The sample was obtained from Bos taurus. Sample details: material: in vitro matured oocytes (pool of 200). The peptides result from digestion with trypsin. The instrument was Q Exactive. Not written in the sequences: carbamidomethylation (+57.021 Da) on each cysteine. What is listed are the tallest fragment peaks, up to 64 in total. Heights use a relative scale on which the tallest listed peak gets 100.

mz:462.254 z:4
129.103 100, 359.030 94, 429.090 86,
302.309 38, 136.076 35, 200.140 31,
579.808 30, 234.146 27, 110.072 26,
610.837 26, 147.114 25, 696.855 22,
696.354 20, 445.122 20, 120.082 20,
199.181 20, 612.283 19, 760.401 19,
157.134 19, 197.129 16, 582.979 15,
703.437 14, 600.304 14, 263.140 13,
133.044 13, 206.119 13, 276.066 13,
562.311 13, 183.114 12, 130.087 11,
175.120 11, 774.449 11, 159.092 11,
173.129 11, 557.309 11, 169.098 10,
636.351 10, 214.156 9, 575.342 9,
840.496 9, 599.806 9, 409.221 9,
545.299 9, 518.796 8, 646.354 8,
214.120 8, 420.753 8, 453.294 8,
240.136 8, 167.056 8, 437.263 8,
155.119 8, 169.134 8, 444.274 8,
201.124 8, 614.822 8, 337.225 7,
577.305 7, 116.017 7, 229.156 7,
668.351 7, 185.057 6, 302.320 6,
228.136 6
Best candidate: VNLKYDSWHKEVLSK
Match confidence: firm, 99%
Molecular formula: C85H132N22O24
Monoisotopic mass: 1844.9785 Da
Explained intensity: 34%
Cleavages seen: 11 of 14
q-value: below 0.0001
From protein: Cytoplasmic dynein 1 heavy chain 1 (DYNC1H1, E1BDX8)
Residues: 1141-1155
Residues the ladder does not order: S7-W8, E11-L13
Fragment ions: 147.114 -> y1, 234.146 -> y2, 575.342 -> y5, 703.437 -> y6, 840.496 -> y7, 420.753 -> y7^2, 557.309 -> y9^2, 614.822 -> y10^2, 696.354 -> y11^2, 760.401 -> y12^2, 582.979 -> y14^3, 214.120 -> b2, 129.103 -> y1-H2O, 130.087 -> y1-NH3, 110.072 -> immonium H, 136.076 -> immonium Y, 159.092 -> immonium W, 696.855 -> y11^2+i